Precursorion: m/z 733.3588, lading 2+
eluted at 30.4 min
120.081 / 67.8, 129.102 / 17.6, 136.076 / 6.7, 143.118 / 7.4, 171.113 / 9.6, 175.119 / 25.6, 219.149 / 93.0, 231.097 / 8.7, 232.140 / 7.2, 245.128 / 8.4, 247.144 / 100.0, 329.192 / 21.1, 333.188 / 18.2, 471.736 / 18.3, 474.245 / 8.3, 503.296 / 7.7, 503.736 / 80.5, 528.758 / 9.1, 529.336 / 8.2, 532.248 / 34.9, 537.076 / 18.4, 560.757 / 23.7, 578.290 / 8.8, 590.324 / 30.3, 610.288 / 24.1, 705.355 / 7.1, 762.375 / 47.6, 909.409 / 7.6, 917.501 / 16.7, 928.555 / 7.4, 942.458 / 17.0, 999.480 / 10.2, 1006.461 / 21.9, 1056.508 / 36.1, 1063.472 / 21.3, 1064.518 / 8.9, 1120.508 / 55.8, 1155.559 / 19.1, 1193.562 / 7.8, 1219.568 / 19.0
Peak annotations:
120.081  immonium F
143.118  int. GL-CO
171.113  int. GL
175.119  y1
219.149  a2
232.140  y2
247.144  b2
333.188  y3
471.736  y10-CH4SO^2
503.296  y5
503.736  y10^2
528.758  y12-CH4SO^2
532.248  y11^2
560.757  y12^2
578.290  y13-CH4SO^2
590.324  y6
610.288  y13^2
705.355  y7
762.375  y8
909.409  y9
942.458  y10-CH4SO
999.480  y11-CH4SO
1006.461  y10
1056.508  y12-CH4SO
1063.472  y11
1120.508  y12
1219.568  y13
Possible peptides:
1) FVVGGPM(+15.99)GDSGLTGR	0.99
Modifications: oxidation on M7
Chemical formula: C62H100N18O21S
Mass error: -0.0 ppm
Backbone bonds with an ion: 12 of 14
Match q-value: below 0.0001
From protein: S-adenosylmethionine synthase (metK, Q1CY83)
Residues: 229-243
Taxon: Myxococcus xanthus
Neutral mass: 1464.703 Da
Residues whose order the peaks leave open: F1-V2, G11-L12

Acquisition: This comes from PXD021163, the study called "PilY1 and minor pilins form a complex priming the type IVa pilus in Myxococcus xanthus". The specimen is from Myxococcus xanthus DK 1622. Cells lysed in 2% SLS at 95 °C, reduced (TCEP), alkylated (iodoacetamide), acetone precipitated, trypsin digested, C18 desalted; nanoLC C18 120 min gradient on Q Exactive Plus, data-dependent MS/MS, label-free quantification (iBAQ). The sample: strain: DK1622 derivative. Peptides were produced with trypsin as the protease.